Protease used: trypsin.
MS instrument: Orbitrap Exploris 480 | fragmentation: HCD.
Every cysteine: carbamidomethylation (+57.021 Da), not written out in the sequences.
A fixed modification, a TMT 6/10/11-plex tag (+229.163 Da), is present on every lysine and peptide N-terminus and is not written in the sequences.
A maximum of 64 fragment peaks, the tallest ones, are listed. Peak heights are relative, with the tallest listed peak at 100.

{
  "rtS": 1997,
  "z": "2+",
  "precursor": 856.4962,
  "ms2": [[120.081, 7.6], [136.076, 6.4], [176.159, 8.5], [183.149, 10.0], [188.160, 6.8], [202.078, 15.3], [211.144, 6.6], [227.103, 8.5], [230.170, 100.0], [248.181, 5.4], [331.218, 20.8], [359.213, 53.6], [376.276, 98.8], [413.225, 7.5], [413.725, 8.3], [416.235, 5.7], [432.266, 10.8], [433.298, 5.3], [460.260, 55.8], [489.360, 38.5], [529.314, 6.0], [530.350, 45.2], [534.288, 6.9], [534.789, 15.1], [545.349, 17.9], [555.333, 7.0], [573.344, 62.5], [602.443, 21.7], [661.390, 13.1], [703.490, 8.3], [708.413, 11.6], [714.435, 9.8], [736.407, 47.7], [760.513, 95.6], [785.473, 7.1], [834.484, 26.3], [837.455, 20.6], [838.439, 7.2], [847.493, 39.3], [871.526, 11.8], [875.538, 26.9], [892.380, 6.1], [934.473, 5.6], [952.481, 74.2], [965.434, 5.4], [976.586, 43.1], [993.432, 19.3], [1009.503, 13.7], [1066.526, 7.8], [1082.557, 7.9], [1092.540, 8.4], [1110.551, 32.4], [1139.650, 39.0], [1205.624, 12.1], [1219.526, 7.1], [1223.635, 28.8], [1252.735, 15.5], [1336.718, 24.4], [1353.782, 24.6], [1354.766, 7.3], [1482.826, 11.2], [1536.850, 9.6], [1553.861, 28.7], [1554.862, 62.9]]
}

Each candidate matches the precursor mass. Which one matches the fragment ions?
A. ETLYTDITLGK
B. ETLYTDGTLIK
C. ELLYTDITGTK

B (ETLYTDGTLIK).

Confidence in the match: 99%
Explained peaks: 230.170 is cleaved tag, 376.276 is y1, 760.513 is y5, 952.481 is b6, 573.344 is b3, 460.260 is b2, 359.213 is b1, 736.407 is b4, 976.586 is y7, 847.493 is prec-H2O 2+, 1139.650 is y8, 489.360 is y2, 1110.551 is b8, 1223.635 is b9, 875.538 is y6, 1353.782 is y10, 1336.718 is b10, 602.443 is y3, 331.218 is a1, 837.455 is b5, 545.349 is a3, 1252.735 is y9, 1009.503 is b7, 1205.624 is b9-H2O, 708.413 is a4, 432.266 is a2, 1092.540 is b8-H2O, 703.490 is y4, 1082.557 is a8, 555.333 is b3-H2O, 136.076 is immonium Y, 934.473 is b6-H2O